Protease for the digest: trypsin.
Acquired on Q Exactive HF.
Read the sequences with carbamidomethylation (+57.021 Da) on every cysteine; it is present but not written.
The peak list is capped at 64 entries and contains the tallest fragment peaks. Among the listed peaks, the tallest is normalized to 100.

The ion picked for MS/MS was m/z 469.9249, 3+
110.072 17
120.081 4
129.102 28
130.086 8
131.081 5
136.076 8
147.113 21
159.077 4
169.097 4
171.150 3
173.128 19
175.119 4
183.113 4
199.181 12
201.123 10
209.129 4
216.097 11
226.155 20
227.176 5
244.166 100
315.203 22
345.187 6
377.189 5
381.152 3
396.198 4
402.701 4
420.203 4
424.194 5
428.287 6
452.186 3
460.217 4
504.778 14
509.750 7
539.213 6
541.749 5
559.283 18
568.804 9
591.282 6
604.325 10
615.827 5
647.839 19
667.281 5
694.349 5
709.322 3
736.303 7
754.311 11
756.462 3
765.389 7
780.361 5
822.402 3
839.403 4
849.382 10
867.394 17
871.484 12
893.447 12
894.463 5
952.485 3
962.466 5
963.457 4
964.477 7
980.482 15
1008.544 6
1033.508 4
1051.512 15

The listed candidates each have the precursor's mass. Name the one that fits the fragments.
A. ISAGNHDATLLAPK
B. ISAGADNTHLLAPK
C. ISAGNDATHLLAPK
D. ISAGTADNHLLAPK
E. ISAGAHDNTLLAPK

Option E. b and y ions matched in the spectrum: 10 for A, 12 for B, 10 for C, 10 for D and 14 for E.

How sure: 99%
Assigned peaks:
y1 +K	147.113
y2 +P	244.166
y3 +A	315.203
y4 +L	428.287
y7 +NTL	756.462
y8 +D	871.484
y9 +H	1008.544
y9(2+)	504.778
y11(2+) +GA	568.804
y12(2+) +A	604.325
y13(2+) +S	647.839
b2 +IS	201.123
b9	867.394
b10 +L	980.482
y1-H2O	129.102
y1-NH3	130.086
y2-H2O	226.155
b2-H2O	183.113
b9-H2O	849.382
b10-H2O	962.466
b10-NH3	963.457
a2	173.128
a9	839.403
a10	952.485
int SA-CO	131.081
int SA	159.077
int AP	169.097
int LL-CO	199.181
int NT	216.097
int LL	227.176
int GAHD	381.152
imm H	110.072